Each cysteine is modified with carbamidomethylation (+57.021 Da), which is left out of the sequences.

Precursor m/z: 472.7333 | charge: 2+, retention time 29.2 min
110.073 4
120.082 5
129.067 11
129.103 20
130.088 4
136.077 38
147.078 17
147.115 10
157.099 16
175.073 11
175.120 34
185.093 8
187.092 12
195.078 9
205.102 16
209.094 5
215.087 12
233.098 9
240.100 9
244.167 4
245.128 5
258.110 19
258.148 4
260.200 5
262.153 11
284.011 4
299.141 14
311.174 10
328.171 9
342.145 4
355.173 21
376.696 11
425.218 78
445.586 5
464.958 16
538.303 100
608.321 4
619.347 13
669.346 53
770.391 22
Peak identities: y1 +R = 175.120 | y2 +S = 262.153 | y3 +Y = 425.218 | y4 +L = 538.303 | y5 +M = 669.346 | y6 +T = 770.391 | b2 +SS = 175.073 | y2-NH3 = 245.128 | y6-H2O++ = 376.696 | b3-H2O = 258.110 | a2 = 147.078 | int(TM-CO) = 205.102 | int(TM-H2O) = 215.087 | int(TM) = 233.098 | imm(Y) = 136.077
Rank 1: SSTMLYSR (prob. 0.99)
Elemental formula: C39H65N11O14S
Monoisotopic mass: 943.4433 Da
Error: +9.2 ppm
Bond coverage: 6 of 7
Protein: Rho guanine nucleotide exchange factor 26 (ARHGEF26, Q96DR7)
Position in protein: 730-737
Residues the ladder does not order: none

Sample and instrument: Sample from Homo sapiens. Fragmentation was carried out by HCD.